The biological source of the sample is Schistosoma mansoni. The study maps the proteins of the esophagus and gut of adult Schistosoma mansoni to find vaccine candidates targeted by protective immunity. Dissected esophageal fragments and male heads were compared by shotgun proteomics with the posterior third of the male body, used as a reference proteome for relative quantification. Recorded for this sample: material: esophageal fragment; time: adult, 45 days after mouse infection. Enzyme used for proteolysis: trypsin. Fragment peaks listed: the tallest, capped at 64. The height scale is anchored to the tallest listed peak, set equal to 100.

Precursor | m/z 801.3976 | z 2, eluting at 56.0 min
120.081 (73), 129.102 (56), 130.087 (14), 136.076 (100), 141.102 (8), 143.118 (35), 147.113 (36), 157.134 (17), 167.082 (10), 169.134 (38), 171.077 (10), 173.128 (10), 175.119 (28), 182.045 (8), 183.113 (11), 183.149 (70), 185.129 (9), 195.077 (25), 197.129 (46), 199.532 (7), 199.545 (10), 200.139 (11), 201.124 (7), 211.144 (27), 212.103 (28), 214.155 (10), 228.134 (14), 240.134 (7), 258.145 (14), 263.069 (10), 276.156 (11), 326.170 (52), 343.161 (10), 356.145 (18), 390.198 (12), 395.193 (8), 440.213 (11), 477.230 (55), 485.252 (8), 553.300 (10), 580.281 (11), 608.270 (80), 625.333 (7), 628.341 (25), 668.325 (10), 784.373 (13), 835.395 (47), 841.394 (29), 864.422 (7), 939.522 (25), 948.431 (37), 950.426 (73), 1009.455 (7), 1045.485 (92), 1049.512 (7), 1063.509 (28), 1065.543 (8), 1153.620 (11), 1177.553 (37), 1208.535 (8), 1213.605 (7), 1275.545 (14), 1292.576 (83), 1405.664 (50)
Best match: VPLDNLDNIMSNEK 99%
Formula: C67H112N18O25S | Precursor error: +2.5 ppm | Matched intensity: 55% | Bonds covered: 11 of 13 | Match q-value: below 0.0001 | Neutral mass: 1600.781 Da | Order not shown by the fragments: V1-P2, N8-I9
Labelled peaks: y1-H2O (129.102); y1-NH3 (130.087); y1 (147.113); a2 (169.134); int PL-CO (183.149); b2 (197.129); int NL-CO (200.139); int PL (211.144); int NL (228.134); y2-H2O (258.145); y2 (276.156); int PLD (326.170); int LDN (343.161); y3 (390.198); int PLDN (440.213); y4 (477.230); int PLDNL (553.300); y5 (608.270); int PLDNLD (668.325); y7 (835.395); y8 (950.426); y9 (1063.509); y10 (1177.553); y11-NH3 (1275.545); y11 (1292.576); y12 (1405.664)